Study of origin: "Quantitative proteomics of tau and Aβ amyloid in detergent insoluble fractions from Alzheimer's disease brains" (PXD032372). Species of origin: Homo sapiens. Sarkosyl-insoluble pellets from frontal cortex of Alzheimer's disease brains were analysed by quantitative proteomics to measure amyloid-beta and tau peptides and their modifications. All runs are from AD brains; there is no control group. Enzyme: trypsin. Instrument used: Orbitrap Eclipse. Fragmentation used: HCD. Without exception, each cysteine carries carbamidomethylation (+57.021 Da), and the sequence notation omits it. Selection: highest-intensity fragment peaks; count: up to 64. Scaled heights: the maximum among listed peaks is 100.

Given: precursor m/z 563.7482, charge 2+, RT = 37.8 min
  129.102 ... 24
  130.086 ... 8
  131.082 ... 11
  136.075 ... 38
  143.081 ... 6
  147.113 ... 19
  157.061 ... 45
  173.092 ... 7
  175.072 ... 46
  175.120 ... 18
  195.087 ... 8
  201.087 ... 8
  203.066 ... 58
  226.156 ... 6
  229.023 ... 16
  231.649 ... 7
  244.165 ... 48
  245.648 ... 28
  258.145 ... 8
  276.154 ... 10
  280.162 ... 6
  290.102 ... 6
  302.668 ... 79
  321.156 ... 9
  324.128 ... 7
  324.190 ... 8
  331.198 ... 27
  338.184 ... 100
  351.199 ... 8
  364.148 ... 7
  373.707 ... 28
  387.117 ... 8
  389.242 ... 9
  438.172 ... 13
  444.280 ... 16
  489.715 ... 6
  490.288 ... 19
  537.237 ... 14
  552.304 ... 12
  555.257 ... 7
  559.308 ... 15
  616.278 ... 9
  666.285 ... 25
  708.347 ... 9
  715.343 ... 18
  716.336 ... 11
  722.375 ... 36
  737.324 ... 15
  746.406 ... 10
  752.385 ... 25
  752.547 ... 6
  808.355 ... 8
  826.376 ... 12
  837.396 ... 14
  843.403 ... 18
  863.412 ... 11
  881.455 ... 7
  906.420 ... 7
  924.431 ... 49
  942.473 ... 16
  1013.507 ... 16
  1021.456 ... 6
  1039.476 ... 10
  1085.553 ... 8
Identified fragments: b(2) 203.066; y(8) 924.431; y(2) 244.165; a(2) 175.072; Imm-Y 136.075; y(6) 722.375; y(3) 331.198; y(1)-H2O 129.102; y(1) 147.113; y(4) 444.280; y(5) 559.308; y(7) 837.396; b(4)-H2O 387.117; y(1)-NH3 130.086; y(8)-H2O 906.420; y(9)-H2O 1021.456; y(2)-H2O 226.156; b(3) 290.102; y(5)^2+ 280.162
Proposed sequence: SDSDYDLSPK (99%)
Elemental formula: C47H71N11O21
Precursor mass error: -0.7 ppm
Intensity explained: 38%
Bonds covered: 8 of 9
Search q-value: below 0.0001
Probably mixed in: GHENVEAAQAEYIEK, charge 3, m/z 563.27; its peaks: b(2) 195.087; y(2) 276.154; b(3) 324.128; y(3) 389.242; b(4) 438.172; y(4) 552.304; b(6) 666.285; b(7) 737.324; y(6) 752.385; b(8) 808.355